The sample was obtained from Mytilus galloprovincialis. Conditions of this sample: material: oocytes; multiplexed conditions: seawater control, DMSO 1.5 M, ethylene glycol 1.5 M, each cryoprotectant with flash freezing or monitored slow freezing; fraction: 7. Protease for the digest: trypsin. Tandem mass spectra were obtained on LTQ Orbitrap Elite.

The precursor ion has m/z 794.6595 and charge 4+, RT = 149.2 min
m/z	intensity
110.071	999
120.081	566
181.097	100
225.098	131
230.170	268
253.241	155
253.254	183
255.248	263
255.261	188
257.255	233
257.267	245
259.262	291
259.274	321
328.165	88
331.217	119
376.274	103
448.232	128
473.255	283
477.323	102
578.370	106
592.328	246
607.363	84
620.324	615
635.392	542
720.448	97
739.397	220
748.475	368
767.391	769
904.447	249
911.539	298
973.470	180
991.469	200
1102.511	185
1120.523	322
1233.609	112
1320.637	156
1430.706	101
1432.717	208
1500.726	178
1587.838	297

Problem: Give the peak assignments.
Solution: 110.071 = immonium H; 767.391 = b4; 620.324 = b3; 120.081 = immonium F; 635.392 = y4; 748.475 = y5; 1120.523 = b7; 911.539 = y6; 473.255 = b2; 230.170 = intact tag; 904.447 = b5; 592.328 = a3; 739.397 = a4; 1102.511 = b7-H2O; 973.470 = b6-H2O; 1500.726 = b11-H2O; 1320.637 = b9; 225.098 = int. HS; 331.217 = a1; 1233.609 = b8; 578.370 = y3; 376.274 = y1; 477.323 = y2

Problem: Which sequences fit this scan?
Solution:
1. (+229.16)-ENFFHSEISPTFFVESHYIGTTK(+229.16) - 99%